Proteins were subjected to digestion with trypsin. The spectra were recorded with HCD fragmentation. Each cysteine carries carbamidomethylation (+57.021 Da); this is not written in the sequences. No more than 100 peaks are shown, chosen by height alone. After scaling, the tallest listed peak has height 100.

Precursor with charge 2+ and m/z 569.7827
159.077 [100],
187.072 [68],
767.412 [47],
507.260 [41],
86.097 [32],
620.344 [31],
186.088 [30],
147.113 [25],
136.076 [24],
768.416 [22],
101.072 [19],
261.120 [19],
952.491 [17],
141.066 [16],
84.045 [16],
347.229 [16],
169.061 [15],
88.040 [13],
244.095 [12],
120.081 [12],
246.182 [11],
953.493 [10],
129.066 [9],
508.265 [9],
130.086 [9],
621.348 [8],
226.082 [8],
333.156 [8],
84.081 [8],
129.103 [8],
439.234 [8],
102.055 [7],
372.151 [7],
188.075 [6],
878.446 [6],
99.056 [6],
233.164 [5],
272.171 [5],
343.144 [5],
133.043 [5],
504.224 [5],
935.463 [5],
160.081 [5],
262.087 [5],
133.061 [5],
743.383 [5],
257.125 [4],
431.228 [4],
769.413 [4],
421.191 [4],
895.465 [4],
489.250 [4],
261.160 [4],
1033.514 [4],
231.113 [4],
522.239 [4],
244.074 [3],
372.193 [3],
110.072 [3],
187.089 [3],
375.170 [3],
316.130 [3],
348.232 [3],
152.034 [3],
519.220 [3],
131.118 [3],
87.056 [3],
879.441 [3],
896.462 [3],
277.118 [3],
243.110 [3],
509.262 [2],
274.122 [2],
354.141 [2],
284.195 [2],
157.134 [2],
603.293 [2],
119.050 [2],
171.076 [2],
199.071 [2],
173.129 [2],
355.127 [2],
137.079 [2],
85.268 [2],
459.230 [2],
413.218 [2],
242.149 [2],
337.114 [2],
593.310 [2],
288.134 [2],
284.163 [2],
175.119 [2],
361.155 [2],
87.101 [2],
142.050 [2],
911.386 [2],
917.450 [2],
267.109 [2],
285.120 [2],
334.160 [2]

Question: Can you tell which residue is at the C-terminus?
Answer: K = lysine.

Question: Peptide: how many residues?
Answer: Length: 10 residues.

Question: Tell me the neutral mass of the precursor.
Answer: Mass (neutral) 1137.551 Da, computed as (m/z − 1.00728) × 2.

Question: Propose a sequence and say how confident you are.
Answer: DAGQFICTVK (prob. 99%)

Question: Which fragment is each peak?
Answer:
- imm Q-NH3, 84.045
- imm K-NH3, 84.081
- imm L/I, 86.097
- imm L/I+i, 87.101
- a(1), 88.040
- imm Q, 101.072
- imm F, 120.081
- internal-AG, 129.066
- y(1)-H2O, 129.103
- y(1)-NH3, 130.086
- imm C(cam), 133.043
- y(1), 147.113
- a(2), 159.077
- a(2)+i, 160.081
- b(2)-H2O, 169.061
- internal-GQ, 186.088
- b(2), 187.072
- internal-GQ+i, 187.089
- b(2)+i, 188.075
- b(3)-H2O, 226.082
- internal-FI-CO, 233.164
- internal-CT-H2O, 244.074
- b(3), 244.095
- y(2), 246.182
- internal-AGQ, 257.125
- internal-FI, 261.160
- internal-CT, 262.087
- internal-IC, 274.122
- internal-GQF, 333.156
- internal-GQF+i, 334.160
- internal-CTV-H2O, 343.144
- y(3), 347.229
- y(3)+i, 348.232
- b(4)-H2O, 354.141
- b(4)-NH3, 355.127
- internal-CTV, 361.155
- b(4), 372.151
- internal-ICT, 375.170
- internal-FIC, 421.191
- y(7)-H2O(2+), 439.234
- y(4)-H2O, 489.250
- y(4), 507.260
- y(4)+i, 508.265
- b(5), 519.220
- internal-FICT, 522.239
- y(5), 620.344
- y(5)+i, 621.348
- y(6), 767.412
- y(6)+i, 768.416
- y(6)+2i, 769.413
- y(7)-NH3, 878.446
- y(7), 895.465
- y(7)+i, 896.462
- y(8)-NH3, 935.463
- y(8), 952.491
- y(8)+i, 953.493

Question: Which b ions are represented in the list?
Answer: b2, b3, b4 and b5.

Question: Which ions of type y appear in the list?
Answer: y1, y2, y3, y4, y5, y6, y7 and y8.